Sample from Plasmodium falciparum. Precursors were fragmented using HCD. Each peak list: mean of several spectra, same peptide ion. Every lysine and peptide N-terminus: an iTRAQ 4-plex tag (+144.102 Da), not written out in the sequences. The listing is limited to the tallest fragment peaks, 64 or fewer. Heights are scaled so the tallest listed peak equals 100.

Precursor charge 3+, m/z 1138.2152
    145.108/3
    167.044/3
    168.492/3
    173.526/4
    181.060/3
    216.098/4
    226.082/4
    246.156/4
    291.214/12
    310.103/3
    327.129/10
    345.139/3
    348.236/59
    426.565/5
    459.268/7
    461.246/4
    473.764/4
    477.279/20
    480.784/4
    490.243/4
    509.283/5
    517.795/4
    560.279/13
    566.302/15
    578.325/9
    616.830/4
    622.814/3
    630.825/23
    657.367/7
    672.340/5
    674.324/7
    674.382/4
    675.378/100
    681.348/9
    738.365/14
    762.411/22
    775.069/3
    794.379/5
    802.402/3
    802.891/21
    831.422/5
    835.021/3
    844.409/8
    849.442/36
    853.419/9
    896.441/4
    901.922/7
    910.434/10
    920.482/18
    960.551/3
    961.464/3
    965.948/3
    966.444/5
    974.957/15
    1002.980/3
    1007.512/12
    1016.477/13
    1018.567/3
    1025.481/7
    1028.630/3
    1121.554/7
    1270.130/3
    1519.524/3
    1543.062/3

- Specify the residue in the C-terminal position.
  Lysine [K].

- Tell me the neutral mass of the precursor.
  First m/z − 1.00728, then × 3: 3411.624 Da.

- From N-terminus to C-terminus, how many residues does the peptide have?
  A total of 28 residues.

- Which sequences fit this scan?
  TNEANKANETNETNETIENSASSPTEGK
Match confidence: 99%
Close rivals: n/a

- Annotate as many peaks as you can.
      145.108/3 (cleaved tag)
    167.044/3 (n/a)
    168.492/3 (n/a)
    173.526/4 (n/a)
    181.060/3 (n/a)
    216.098/4 (internal TN)
    226.082/4 (n/a)
    246.156/4 (b1)
    291.214/12 (y1)
    310.103/3 (n/a)
    327.129/10 (internal NET-H2O)
    345.139/3 (internal NET)
    348.236/59 (y2)
    426.565/5 (n/a)
    459.268/7 (y3-H2O)
    461.246/4 (a3)
    473.764/4 (b6++)
    477.279/20 (y3)
    480.784/4 (n/a)
    490.243/4 (n/a)
    509.283/5 (b7++)
    517.795/4 (n/a)
    560.279/13 (b4)
    566.302/15 (b8++)
    578.325/9 (y4)
    616.830/4 (n/a)
    622.814/3 (n/a)
    630.825/23 (b9++)
    657.367/7 (y5-H2O)
    672.340/5 (b10-H2O++)
    674.324/7 (b5)
    674.382/4 (n/a)
    675.378/100 (y5)
    681.348/9 (b10++)
    738.365/14 (b11++)
    762.411/22 (y6)
    775.069/3 (n/a)
    794.379/5 (b12-NH3++)
    802.402/3 (n/a)
    802.891/21 (b12++)
    831.422/5 (n/a)
    835.021/3 (n/a)
    844.409/8 (b13-H2O++)
    849.442/36 (y7)
    853.419/9 (b13++)
    896.441/4 (n/a)
    901.922/7 (b14-NH3++)
    910.434/10 (b14++)
    920.482/18 (y8)
    960.551/3 (n/a)
    961.464/3 (n/a)
    965.948/3 (b15-H2O++)
    966.444/5 (b15-NH3++)
    974.957/15 (b15++)
    1002.980/3 (n/a)
    1007.512/12 (y9)
    1016.477/13 (b16-H2O++)
    1018.567/3 (n/a)
    1025.481/7 (b16++)
    1028.630/3 (n/a)
    1121.554/7 (y10)
    1270.130/3 (n/a)
    1519.524/3 (n/a)
    1543.062/3 (n/a)

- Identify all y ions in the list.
  y1, y2, y3, y4, y5, y6, y7, y8, y9 and y10.